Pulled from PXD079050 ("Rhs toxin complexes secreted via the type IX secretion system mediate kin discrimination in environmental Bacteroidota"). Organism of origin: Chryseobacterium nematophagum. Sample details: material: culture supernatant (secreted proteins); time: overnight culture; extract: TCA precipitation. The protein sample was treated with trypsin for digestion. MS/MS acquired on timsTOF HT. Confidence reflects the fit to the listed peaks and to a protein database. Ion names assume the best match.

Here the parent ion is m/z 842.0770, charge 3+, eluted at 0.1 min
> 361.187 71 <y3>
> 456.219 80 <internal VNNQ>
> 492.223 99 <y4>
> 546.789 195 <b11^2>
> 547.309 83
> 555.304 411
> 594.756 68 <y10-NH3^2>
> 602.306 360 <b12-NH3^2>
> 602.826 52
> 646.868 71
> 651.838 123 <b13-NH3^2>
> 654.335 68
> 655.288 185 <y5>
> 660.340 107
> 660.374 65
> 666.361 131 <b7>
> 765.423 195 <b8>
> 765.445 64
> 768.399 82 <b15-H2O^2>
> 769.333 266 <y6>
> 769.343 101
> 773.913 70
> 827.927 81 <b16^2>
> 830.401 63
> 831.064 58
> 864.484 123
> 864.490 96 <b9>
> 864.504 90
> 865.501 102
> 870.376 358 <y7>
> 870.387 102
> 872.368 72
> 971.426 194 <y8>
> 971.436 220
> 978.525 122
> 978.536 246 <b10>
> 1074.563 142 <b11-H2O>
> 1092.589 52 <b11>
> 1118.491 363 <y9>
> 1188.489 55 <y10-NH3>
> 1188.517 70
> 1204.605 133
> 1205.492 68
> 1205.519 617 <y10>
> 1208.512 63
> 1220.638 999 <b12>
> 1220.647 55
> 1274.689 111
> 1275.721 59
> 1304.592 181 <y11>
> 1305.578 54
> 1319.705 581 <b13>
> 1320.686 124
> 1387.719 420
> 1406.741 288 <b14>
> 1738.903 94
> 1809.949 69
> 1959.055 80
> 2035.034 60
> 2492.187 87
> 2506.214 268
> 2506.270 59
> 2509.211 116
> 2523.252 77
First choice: TGGTVHIVVNNQVSFTTNYMDAR (almost certain)
Modified residues: none; Molecular formula: C108H170N32O36S; Mass error: -3.3 ppm; Cleavages seen: 14 of 22; Measured neutral mass: 2523.209 Da; Order not shown by the fragments: T1-I7, D21-R23